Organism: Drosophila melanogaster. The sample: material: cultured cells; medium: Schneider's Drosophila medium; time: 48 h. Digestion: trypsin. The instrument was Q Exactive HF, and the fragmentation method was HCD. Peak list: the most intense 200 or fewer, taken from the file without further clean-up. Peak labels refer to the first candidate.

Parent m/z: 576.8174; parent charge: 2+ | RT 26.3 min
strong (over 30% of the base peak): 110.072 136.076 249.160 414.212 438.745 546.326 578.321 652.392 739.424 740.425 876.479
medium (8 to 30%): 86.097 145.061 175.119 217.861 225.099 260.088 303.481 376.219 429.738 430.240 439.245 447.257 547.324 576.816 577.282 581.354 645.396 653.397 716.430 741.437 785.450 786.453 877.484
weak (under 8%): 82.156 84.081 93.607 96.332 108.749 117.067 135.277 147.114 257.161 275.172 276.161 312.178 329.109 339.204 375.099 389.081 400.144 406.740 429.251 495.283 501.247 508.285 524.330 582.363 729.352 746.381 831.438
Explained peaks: 175.119 [y1 +R]; 312.178 [y2 +H]; 524.330 [y4 +VI]; 581.354 [y5 +G]; 652.392 [y6 +A]; 739.424 [y7 +S]; 876.479 [y8 +H]; 438.745 [y8++]; 495.283 [y9++ +I]; 414.212 [b3 +YIH]; 501.247 [b4 +S]; 429.738 [y8-H2O++]; 249.160 [a2]; 576.816 [precursor++]; 225.099 [int HS]; 86.097 [immonium L/I]; 110.072 [immonium H]; 136.076 [immonium Y]; 430.240 [y8-H2O++ isotope]; 439.245 [y8++ isotope]; 653.397 [y6 isotope]; 740.425 [y7 isotope]; 877.484 [y8 isotope]
ID: YIHSAGVIHR (0.99)
Monoisotopic mass: 1151.6200 Da; Precursor error: +0.2 ppm; Backbone bonds with an ion: 8 of 9; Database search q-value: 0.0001; Order not fixed by the main ion series: V7-I8